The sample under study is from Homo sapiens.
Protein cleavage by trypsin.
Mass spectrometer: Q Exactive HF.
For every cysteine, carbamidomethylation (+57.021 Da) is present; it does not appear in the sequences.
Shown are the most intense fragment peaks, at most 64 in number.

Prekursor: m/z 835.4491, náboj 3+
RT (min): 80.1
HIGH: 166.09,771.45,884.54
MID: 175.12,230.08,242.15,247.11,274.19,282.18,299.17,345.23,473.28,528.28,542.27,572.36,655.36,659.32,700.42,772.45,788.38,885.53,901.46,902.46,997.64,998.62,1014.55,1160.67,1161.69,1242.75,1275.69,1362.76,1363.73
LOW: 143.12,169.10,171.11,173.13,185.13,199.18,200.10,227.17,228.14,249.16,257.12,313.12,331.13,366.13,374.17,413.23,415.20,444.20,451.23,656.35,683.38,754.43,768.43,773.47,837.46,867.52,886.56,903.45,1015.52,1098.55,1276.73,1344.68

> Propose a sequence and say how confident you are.
1) VM(+15.99)PALMEILQSDYILAQVQAVR [99%]

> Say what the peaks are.
y8 = 884.54, y7 = 771.45, y6 = 700.42, y1 = 175.12, b8 = 901.46, y9 = 997.64, b7 = 788.38, y5 = 572.36, y4 = 473.28, y3 = 345.23, b2 = 247.11, int. PALME = 542.27, y12 = 1362.76, int. LQ = 242.15, y10 = 1160.67, int. PAL = 282.18, int. AQV = 299.17, b5 = 528.28, b9 = 1014.55, b6 = 659.32, y2 = 274.19, y11 = 1275.69, int. AV-CO = 143.12, y7-NH3 = 754.43, int. PA = 169.10, int. IL-CO = 199.18, b4 = 415.20, int. IL = 227.17, int. QSD = 331.13, int. AV = 171.11, int. AQ = 200.10, y6-NH3 = 683.38, int. SDY = 366.13, int. QSD-H2O = 313.12, int. AL = 185.13, b8-CH4SO = 837.46, y8-NH3 = 867.52, int. LME = 374.17, int. QV = 228.14, b12 = 1344.68, int. PALM = 413.23

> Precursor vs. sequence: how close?
The theoretical m/z is 835.4466, which gives an error of +3.0 ppm.

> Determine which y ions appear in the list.
y1, y2, y3, y4, y5, y6, y7, y8, y9, y10, y11 and y12.

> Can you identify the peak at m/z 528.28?
m/z 528.28 is due to b5, that is, the first 5 residues (VMPAL), charge 1+.